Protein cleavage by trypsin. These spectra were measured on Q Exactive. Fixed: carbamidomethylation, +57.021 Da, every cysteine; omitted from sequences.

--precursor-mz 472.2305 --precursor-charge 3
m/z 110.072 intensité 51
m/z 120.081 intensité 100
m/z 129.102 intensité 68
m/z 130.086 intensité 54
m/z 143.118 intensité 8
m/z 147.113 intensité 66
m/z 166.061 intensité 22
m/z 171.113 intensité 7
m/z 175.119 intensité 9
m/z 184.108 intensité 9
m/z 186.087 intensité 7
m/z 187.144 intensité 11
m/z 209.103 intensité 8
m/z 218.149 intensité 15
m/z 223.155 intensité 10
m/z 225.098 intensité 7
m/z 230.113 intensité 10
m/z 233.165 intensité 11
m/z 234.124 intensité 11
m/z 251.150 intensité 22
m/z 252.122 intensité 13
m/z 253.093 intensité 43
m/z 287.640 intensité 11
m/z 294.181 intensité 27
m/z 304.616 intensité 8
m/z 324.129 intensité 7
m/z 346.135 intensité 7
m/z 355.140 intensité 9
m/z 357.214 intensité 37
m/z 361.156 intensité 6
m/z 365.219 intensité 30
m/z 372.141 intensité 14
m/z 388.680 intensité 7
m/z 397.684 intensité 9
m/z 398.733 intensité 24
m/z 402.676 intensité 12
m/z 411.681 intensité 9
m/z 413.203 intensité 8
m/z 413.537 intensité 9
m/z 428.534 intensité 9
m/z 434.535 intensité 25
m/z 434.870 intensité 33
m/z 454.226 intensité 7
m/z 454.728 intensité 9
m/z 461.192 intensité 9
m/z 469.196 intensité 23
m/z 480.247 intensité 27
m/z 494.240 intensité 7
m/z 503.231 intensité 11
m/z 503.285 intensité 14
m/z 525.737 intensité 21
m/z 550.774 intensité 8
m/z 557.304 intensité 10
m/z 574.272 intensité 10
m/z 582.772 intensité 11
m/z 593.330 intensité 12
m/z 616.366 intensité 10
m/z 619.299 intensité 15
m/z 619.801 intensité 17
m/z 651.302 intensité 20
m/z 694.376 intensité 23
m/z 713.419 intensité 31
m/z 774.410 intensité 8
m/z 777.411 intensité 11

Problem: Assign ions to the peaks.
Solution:
- 110.072: imm. H
- 120.081: imm. F
- 129.102: y1-H2O
- 130.086: y1-NH3
- 147.113: y1
- 209.103: int(HA)
- 223.155: a2
- 225.098: int(HD-CO)
- 251.150: b2
- 252.122: b4 2+
- 253.093: int(HD)
- 287.640: b5 2+
- 294.181: y2
- 324.129: int(DHA)
- 361.156: b6 2+
- 365.219: y3
- 402.676: b7-H2O 2+
- 411.681: b7 2+
- 434.535: y11 3+
- 434.870: y11 3+ isotope
- 461.192: int(HDHA)
- 480.247: y4
- 503.231: b4
- 525.737: b9 2+
- 550.774: y10-CH4SO 2+
- 574.272: b5
- 582.772: y10 2+
- 593.330: y5
- 619.299: y11-CH4SO 2+
- 619.801: y11-CH4SO 2+ isotope
- 651.302: y11 2+
- 694.376: y6
- 777.411: y7-CH4SO

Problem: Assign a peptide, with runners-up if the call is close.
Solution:
  IHDHAM(+15.99)TIDAFK: high